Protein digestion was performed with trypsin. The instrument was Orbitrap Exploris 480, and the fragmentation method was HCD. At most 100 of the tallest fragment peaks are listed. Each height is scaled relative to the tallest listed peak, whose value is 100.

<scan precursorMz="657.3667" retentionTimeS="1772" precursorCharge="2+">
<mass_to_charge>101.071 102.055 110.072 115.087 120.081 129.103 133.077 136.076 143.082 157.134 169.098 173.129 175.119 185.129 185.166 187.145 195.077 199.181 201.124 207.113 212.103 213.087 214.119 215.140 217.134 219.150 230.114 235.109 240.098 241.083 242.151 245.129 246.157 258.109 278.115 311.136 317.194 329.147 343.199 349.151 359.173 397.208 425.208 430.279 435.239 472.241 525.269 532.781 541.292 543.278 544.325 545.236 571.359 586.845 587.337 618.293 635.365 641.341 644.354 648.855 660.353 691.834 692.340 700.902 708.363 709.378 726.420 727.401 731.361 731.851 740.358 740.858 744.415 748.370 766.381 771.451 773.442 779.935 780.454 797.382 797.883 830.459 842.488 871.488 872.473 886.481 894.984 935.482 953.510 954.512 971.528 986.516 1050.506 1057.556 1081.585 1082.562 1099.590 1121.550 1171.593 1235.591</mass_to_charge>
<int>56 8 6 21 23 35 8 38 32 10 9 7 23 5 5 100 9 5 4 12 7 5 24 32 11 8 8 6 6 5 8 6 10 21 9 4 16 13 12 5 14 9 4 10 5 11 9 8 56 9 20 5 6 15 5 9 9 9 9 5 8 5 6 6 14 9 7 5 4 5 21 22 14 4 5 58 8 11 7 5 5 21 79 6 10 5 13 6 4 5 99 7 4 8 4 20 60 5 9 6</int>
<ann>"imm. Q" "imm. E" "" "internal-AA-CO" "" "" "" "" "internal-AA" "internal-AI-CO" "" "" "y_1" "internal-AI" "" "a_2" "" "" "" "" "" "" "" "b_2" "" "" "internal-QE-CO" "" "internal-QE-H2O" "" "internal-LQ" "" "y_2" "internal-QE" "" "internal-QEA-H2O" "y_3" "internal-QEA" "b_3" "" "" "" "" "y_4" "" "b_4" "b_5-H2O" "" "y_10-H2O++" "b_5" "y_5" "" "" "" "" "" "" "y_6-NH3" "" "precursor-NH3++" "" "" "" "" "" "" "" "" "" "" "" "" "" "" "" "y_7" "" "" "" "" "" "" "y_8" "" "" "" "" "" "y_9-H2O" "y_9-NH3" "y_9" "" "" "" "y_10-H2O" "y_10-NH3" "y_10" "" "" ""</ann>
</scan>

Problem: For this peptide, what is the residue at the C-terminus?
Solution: Arginine, written R.

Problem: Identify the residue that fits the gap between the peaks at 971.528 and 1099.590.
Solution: The gap equals 128.062 and corresponds to glutamine (Q), which has a residue mass of 128.059.

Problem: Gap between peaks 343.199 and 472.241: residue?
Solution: The residue mass of glutamate (E) is 129.043, which matches the gap of 129.042.

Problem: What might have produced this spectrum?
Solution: TLQEAINNLAAR
ID confidence: almost certain, 99%

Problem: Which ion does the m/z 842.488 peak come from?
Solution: The ion y_8 gives the peak at m/z 842.488; it corresponds to the last 8 residues (AINNLAAR), charge 1+.